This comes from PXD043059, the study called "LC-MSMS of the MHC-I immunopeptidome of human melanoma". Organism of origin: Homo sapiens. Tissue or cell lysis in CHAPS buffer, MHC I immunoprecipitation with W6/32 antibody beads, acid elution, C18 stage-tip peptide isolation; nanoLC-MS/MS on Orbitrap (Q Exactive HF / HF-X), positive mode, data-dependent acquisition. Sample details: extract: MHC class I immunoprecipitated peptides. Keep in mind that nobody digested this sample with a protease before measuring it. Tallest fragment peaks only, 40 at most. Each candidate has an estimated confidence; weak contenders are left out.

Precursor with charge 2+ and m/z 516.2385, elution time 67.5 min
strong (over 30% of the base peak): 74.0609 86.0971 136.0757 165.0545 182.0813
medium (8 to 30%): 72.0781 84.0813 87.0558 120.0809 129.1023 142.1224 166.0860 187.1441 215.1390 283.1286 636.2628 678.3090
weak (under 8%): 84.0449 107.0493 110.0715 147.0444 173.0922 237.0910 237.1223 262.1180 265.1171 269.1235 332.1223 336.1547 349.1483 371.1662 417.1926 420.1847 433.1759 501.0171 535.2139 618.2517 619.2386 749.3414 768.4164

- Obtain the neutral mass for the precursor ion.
  1030.462 Da [(m/z − 1.00728) × 2].

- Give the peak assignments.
  immonium L/I = 86.0971, y1 = 182.0813, immonium Y = 136.0757, immonium T = 74.0609, immonium F = 120.0809, y2 = 283.1286, a2 = 187.1441, b2 = 215.1390, b6 = 678.3090, immonium N = 87.0558, int. SFN = 349.1483, int. SFNA = 420.1847, int. FN = 262.1180, b7 = 749.3414, y3-H2O = 336.1547, y2-H2O = 265.1171, int. AT = 173.0922

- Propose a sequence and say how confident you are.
  ITDSFNATY
Match confidence: very high

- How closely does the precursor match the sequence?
  That is an error of +1.7 ppm, since the calculated m/z is 516.2376.